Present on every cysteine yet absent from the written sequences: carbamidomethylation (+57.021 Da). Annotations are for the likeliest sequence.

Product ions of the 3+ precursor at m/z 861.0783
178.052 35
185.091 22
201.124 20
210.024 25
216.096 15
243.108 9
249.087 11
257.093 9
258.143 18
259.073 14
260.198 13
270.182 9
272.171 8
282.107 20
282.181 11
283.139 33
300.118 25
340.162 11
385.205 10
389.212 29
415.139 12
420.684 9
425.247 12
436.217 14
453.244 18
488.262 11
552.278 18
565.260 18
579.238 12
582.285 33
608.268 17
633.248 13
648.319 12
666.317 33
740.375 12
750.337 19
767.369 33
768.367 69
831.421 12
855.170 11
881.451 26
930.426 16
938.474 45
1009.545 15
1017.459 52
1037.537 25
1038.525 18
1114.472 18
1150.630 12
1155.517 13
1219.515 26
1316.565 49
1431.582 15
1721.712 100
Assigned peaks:
m/z 389.212: y_3+ +NQK
m/z 552.278: y_4+ +Y
m/z 666.317: y_5+ +N
m/z 767.369: y_6+ +T
m/z 930.426: y_7+ +Y
m/z 1017.459: y_8+ +S
m/z 1219.515: y_10+ +SD
m/z 1316.565: y_11+ +P
m/z 1431.582: y_12+ +D
m/z 283.139: b_3+ +PGQ
m/z 340.162: b_4+ +G
m/z 453.244: b_5+ +L
m/z 582.285: b_6+ +E
m/z 768.367: b_7+ +W
m/z 881.451: b_8+ +I
m/z 938.474: b_9+ +G
m/z 1037.537: b_10+ +V
m/z 1150.630: b_11+ +I
m/z 258.143: y_2-NH3+
m/z 750.337: y_6-NH3+
m/z 1114.472: y_9-H2O+
m/z 436.217: b_5-NH3+
m/z 565.260: b_6-NH3+
m/z 425.247: a_5+
m/z 1009.545: a_10+
m/z 185.091: int PS
m/z 216.096: int TN
m/z 243.108: int NQ
m/z 270.182: int IGV
m/z 282.107: int DPS-H2O
m/z 300.118: int DPS
m/z 385.205: int GVID
Candidate peptides:
  PGQGLEWIGVIDPSDSYTNYNQK - 99%
Precursor mass error: -0.1 ppm
Bond coverage: 17 of 22
Measured neutral mass: 2580.213 Da
Order not fixed by the main ion series: P1-Q3, S14-D15, N21-K23

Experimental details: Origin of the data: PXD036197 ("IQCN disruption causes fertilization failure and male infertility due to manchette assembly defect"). Species sampled: Mus musculus. Conditions of this sample: strain: C57BL/6J; material: testis; time: 8 weeks of age; extract: calmodulin immunoprecipitation eluate. Digestion was done with trypsin. Measured on Q Exactive HF. Fragments with a clear isotope pattern were recalculated as singly charged ions.